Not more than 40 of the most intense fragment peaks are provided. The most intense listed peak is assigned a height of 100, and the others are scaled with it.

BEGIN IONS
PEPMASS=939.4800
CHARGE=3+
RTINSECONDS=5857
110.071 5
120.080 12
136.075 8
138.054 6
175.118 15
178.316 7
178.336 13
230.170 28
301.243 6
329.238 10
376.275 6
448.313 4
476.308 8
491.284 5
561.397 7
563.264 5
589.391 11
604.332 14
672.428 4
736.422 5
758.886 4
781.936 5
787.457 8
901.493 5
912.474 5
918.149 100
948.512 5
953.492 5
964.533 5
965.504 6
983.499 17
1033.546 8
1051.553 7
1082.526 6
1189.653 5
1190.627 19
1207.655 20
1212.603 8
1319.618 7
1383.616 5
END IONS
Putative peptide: [+229.1629]-VFIM[+15.9949]DNC[+57.0215]EELIPEYLNFIRGV (99%)
Modified residues: a TMT 6/10/11-plex tag on the N-terminus, oxidation on M4 and carbamidomethylation on C7 | Formula: C125[13C]4H199N28[15N]O37S2 | Monoisotopic mass: 2815.4128 Da | Precursor error: +1.9 ppm | Matched intensity: 74% | Source protein: Heat shock protein HSP 90-alpha (HSP90AA1, P07900) | Position in protein: 368-388 | Protein's organism: Homo sapiens | Cleavage: one end was not made by the enzyme
What each peak is:
120.080	imm(F)
136.075	imm(Y)
230.170	intact tag
301.243	a1
329.238	b1
448.313	a2
476.308	b2
491.284	y8 2+
561.397	a3
589.391	b3
604.332	y10 2+
672.428	b4-CH4SO
736.422	b4
781.936	y13 2+
787.457	b5-CH4SO
918.149	prec-CH4SO 3+
964.533	y8-NH3
965.504	b6
983.499	y16 2+
1189.653	y10-H2O
1190.627	y10-NH3
1207.655	y10
1319.618	b9-CH4SO
1383.616	b9

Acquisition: The analysed material came from Homo sapiens. Experimental condition: material: cultured cells. enzyme=trypsin. Acquisition: HCD on Orbitrap Fusion Lumos.